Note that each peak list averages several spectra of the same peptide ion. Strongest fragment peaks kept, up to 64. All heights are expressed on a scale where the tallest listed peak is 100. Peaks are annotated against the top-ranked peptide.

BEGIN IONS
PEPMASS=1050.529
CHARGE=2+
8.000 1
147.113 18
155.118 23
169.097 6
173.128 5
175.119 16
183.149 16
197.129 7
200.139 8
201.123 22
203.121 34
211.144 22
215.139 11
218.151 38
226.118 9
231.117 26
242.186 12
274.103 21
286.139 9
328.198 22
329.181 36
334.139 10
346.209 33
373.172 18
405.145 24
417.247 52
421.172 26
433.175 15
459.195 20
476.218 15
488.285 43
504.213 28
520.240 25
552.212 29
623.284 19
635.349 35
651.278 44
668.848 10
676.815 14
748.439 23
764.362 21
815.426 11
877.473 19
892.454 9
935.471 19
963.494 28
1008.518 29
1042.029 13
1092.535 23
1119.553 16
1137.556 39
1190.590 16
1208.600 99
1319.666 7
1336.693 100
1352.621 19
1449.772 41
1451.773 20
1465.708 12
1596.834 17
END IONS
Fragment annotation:
147.113 → y1 +K
218.151 → y2 +A
346.209 → y3 +Q
417.247 → y4 +A
488.285 → y5 +A
635.349 → y6 +F
748.439 → y7 +L
877.473 → y8 +E
1008.518 → y9 +M
1137.556 → y10 +E
1208.600 → y11 +A
1336.693 → y12 +K
668.848 → y12^2
1449.772 → y13 +I
1596.834 → y14 +F
935.471 → y17^2 +SDA
231.117 → b2 +VM
433.175 → b4 +SD
504.213 → b5 +A
651.278 → b6 +F
764.362 → b7 +I
892.454 → b8 +K
963.494 → b9 +A
1092.535 → b10 +E
1352.621 → b12 +ME
676.815 → b12^2
1465.708 → b13 +L
200.139 → y2-H2O
201.123 → y2-NH3
328.198 → y3-H2O
329.181 → y3-NH3
1119.553 → y10-H2O
1190.590 → y11-H2O
1319.666 → y12-NH3
203.121 → a2
476.218 → a5
623.284 → a6
1042.029 → precursor-NH3^2
242.186 → internal IK
274.103 → internal SDA
334.139 → internal DAF
405.145 → internal MSDA
421.172 → internal SDAF
Top hit: VMSDAFIKAEMELFAAQAK
Confidence: 99%
PTMs: none
Calculated monoisotopic mass: 2099.0431 Da
Share of listed intensity explained: 82%
Species: Escherichia coli
Residues the ladder does not order: V1-M2, S3-D4

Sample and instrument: The sample derives from Escherichia coli. Fragmentation = HCD.